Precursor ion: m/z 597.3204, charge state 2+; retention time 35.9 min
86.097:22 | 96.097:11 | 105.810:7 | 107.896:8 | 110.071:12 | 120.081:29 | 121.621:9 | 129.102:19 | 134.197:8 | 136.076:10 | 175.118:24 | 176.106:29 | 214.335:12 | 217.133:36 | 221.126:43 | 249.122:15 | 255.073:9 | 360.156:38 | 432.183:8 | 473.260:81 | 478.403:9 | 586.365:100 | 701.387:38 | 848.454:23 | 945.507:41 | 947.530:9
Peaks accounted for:
175.118 → y1+ +R
586.365 → y5+
701.387 → y6+ +D
848.454 → y7+ +F
945.507 → y8+ +P
473.260 → y8++
249.122 → b2+ +FT
221.126 → a2+
360.156 → int PFD
120.081 → F immonium
Top candidate: FTPFDPVSKR
Probability: 99%
Not ruled out: none close
Mods: none; Matched intensity: 67%; Measured neutral mass: 1192.626 Da; Stretches of unproven order: F1-T2, P6-K9

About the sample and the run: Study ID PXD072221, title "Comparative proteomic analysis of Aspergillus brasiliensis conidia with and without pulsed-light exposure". The analysed material came from Aspergillus brasiliensis CBS 101740. Shotgun proteomics compared Aspergillus brasiliensis conidia exposed to a high-fluence pulsed-light treatment (xenon lamp) with untreated conidia, to assess molecular alterations such as oxidative damage. Four biological replicates per condition, label-free. Sample details: strain: CBS 101740; material: conidia; treatment: untreated control; dose: 0 J/cm2. Protease used: trypsin. The mass spectrometer was Q Exactive HF.